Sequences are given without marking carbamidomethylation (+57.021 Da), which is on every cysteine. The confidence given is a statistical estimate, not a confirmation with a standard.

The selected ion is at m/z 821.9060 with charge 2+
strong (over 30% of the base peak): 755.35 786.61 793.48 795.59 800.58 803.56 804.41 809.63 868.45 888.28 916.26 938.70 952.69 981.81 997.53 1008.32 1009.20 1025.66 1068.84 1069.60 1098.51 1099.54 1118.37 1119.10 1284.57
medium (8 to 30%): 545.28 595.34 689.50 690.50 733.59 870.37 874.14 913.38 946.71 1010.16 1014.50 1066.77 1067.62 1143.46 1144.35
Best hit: GTSLWTELCDWLR(+6.02) (confidence 0.99)
PTMs: a heavy SILAC label on R13; Formula: C67[13C]6H109N19O22S; Source protein: tRNA (guanosine(18)-2'-O)-methyltransferase TARBP1 (TARBP1, Q13395); Residues: 568-580; Species: Homo sapiens; Measured neutral mass: 1641.797 Da
Assignments: 595.34 = y4, 755.35 = y5, 868.45 = y6, 997.53 = y7, 1098.51 = y8, 1284.57 = y9, 793.48 = y12++, 545.28 = b5, 888.28 = b8, 690.50 = y10-H2O++, 870.37 = b8-H2O, 1099.54 = y8 isotope

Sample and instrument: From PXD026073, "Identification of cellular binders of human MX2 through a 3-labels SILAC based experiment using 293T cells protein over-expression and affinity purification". Taxon: Homo sapiens. Enzyme used for proteolysis: trypsin. Instrument | LTQ Orbitrap Velos. Low-resolution MS/MS; allow 0.5 m/z on fragment masses.